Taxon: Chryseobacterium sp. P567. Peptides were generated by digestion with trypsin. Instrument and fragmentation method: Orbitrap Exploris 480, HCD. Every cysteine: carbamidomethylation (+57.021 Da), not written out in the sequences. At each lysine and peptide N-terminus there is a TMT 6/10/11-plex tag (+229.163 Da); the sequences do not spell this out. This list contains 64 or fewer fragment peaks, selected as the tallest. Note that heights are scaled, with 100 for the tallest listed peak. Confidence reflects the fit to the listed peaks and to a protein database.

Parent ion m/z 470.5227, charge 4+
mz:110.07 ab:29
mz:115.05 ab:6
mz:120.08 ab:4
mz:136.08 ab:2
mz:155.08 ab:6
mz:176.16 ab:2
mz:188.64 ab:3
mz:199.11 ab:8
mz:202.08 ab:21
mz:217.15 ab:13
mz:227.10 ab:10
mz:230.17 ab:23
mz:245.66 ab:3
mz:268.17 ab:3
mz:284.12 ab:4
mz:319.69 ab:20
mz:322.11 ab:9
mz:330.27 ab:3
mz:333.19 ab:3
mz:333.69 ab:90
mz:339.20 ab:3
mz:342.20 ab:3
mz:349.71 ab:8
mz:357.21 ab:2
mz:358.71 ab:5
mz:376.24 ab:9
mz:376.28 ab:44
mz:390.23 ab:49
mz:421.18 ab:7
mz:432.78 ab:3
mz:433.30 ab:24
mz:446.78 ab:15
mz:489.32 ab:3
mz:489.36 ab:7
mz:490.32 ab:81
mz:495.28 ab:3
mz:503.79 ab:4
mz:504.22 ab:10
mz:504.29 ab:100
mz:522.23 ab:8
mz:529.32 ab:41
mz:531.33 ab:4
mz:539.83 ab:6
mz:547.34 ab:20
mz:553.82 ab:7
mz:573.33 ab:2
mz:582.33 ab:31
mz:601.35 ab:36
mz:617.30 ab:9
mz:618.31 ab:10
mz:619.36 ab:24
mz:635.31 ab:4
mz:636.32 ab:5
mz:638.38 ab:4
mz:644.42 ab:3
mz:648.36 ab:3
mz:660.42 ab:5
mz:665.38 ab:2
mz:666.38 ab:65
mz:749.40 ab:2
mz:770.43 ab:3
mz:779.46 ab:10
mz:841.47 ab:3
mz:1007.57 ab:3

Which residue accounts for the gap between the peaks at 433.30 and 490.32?
For a gap of 57.02, the match is glycine (G), with residue mass 57.02.

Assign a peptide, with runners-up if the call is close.
#1 LADHIIDVGPEGGK, probability 0.99

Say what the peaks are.
110.07 H immonium, 115.05 internal-GG, 155.08 internal-GP, 188.64 y1 2+, 199.11 internal-PE-CO, 217.15 y2 2+, 227.10 internal-PE, 230.17 tag ion, 245.66 y3 2+, 284.12 internal-GPE, 333.69 b4 2+, 342.20 internal-IID, 349.71 y5-H2O 2+, 358.71 y5 2+, 376.28 y1, 390.23 b5 2+, 433.30 y2, 446.78 b6 2+, 490.32 y3, 495.28 b7-H2O 2+, 504.29 b7 2+, 529.32 b3, 553.82 b8 2+, 573.33 b9-H2O 2+, 582.33 b9 2+, 601.35 y4-H2O, 619.36 y4, 638.38 a4, 648.36 b4-H2O, 666.38 b4, 779.46 b5, 1007.57 b7

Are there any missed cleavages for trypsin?
Missed cleavages: none.

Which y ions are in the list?
y1, y2, y3, y4 and y5.